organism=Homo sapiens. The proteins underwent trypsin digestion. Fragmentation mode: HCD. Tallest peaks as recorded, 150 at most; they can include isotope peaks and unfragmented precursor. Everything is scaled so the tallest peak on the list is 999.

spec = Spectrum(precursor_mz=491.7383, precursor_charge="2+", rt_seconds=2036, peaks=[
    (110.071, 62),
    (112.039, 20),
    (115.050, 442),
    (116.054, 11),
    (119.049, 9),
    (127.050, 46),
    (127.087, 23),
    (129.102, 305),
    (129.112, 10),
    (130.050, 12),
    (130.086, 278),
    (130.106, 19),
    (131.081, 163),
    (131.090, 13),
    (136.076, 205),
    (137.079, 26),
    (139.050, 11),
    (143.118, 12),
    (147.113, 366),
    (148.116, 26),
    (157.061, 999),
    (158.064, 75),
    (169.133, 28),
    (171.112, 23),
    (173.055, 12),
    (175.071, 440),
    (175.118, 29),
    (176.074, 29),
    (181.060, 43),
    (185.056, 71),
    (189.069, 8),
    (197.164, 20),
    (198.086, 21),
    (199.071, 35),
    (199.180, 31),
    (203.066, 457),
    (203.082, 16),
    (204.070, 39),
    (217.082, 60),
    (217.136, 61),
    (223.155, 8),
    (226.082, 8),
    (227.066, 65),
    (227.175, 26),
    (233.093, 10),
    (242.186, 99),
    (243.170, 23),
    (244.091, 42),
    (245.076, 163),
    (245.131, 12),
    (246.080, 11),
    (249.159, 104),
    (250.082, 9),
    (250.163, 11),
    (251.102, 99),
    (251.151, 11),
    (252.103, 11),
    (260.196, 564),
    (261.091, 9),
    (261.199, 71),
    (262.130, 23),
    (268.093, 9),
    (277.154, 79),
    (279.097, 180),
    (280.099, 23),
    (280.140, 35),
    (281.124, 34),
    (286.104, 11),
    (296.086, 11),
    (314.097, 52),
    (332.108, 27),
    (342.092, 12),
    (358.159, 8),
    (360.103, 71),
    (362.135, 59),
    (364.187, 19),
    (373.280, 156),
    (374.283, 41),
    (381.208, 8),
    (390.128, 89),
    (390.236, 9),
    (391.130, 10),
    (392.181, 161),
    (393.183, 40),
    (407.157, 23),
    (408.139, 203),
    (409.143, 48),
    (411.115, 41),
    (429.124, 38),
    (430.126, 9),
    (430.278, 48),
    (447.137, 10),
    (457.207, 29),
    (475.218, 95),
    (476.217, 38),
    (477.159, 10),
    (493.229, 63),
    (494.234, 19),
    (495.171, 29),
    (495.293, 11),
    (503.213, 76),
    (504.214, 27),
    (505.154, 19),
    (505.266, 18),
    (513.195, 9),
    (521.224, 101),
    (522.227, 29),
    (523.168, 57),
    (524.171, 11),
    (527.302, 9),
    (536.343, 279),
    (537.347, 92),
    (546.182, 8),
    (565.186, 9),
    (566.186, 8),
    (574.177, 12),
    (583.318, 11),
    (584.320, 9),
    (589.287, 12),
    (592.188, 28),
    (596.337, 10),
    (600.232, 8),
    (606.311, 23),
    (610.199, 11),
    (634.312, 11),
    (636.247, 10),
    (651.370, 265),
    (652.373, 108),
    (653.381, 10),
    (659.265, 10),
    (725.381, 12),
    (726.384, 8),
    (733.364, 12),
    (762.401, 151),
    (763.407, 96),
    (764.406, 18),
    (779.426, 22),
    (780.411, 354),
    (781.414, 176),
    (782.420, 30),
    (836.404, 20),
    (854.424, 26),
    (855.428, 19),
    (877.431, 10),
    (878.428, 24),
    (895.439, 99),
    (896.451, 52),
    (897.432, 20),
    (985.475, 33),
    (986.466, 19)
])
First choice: SDQ[Deamidated]DYILK
Certainty: almost certain, 99%
Modifications: deamidation on Q3; Elemental formula: C43H67N9O17; Error: -3.5 ppm
Labelled peaks: 129.102 = y1-H2O | 130.086 = y1-NH3 | 131.090 = y1-NH3 iso1 | 136.076 = imm. Y | 137.079 = imm. Y iso1 | 147.113 = y1 | 148.116 = y1 iso1 | 175.071 = a2 | 176.074 = a2 iso1 | 185.056 = b2-H2O | 199.180 = int IL-CO | 203.066 = b2 | 204.070 = b2 iso1 | 217.082 = int DQ[Deamidated]-CO | 227.175 = int IL | 242.186 = y2-H2O | 243.170 = y2-NH3 | 245.076 = int DQ[Deamidated] | 246.080 = int DQ[Deamidated] iso1 | 249.159 = int YI-CO | 250.163 = int YI-CO iso1 | 251.102 = int DY-CO | 252.103 = int DY-CO iso1 | 260.196 = y2 | 261.199 = y2 iso1 | 277.154 = int YI | 279.097 = int DY | 280.099 = int DY iso1 | 314.097 = b3-H2O | 332.108 = b3 | 360.103 = int DQ[Deamidated]D | 373.280 = y3 | 374.283 = y3 iso1 | 390.236 = int YIL | 392.181 = int DYI | 393.183 = int DYI iso1 | 408.139 = int Q[Deamidated]DY | 409.143 = int Q[Deamidated]DY iso1 | 429.124 = b4-H2O | 430.126 = b4-H2O iso1 | 447.137 = b4 | 505.266 = int DYIL | 521.224 = int Q[Deamidated]DYI | 522.227 = int Q[Deamidated]DYI iso1 | 523.168 = int DQ[Deamidated]DY | 524.171 = int DQ[Deamidated]DY iso1 | 536.343 = y4 | 537.347 = y4 iso1 | 592.188 = b5-H2O | 610.199 = b5 | 651.370 = y5 | 652.373 = y5 iso1 | 653.381 = y5 iso2 | 762.401 = y6-H2O | 763.407 = y6-H2O iso1 | 764.406 = y6-H2O iso2 | 780.411 = y6 | 781.414 = y6 iso1 | 782.420 = y6 iso2 | 877.431 = y7-H2O | 895.439 = y7